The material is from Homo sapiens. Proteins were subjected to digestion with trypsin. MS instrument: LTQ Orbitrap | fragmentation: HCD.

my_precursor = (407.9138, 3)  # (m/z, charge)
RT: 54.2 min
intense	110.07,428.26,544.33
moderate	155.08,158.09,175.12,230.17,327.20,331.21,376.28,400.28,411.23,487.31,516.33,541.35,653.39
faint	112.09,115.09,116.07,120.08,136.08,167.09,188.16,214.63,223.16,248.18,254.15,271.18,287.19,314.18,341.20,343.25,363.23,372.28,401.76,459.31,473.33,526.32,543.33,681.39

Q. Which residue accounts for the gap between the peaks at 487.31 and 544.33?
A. The residue matching the gap of 57.02 is glycine (G), residue mass 57.02.

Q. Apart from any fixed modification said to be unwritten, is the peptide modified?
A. Yes; a TMT 6/10/11-plex tag on the N-terminus.

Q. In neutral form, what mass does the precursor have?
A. 1220.720 Da, calculated as (m/z − 1.00728) × 3.

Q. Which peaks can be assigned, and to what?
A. 175.12 (y1), 331.21 (y3), 428.26 (y4), 214.63 (y4++), 541.35 (y5), 271.18 (y5++), 287.19 (b1), 400.28 (b2), 487.31 (b3), 544.33 (b4), 681.39 (b5), 341.20 (b5++), 158.09 (y1-NH3), 314.18 (y3-NH3), 411.23 (y4-NH3), 526.32 (b4-H2O), 372.28 (a2), 459.31 (a3), 516.33 (a4), 653.39 (a5), 155.08 (int PG), 254.15 (int PGV), 110.07 (Imm-H), 112.09 (Imm-R-NH3), 230.17 (tag ion)

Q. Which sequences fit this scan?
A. [+229.1629]-GLSGHLPGVR
ID confidence: very high, 99%
Runners-up: n/a

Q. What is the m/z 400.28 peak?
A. m/z 400.28 is assigned as b2, that is, the first 2 residues (GL), charge 1+.

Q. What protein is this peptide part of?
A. Zinc finger FYVE domain-containing protein 1 (ZFYVE1, Q9HBF4), residues 76 to 85.

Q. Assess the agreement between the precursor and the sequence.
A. The calculated m/z equals 407.9137; accordingly, the error equals +0.3 ppm.

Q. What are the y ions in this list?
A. y1, y3, y4 and y5.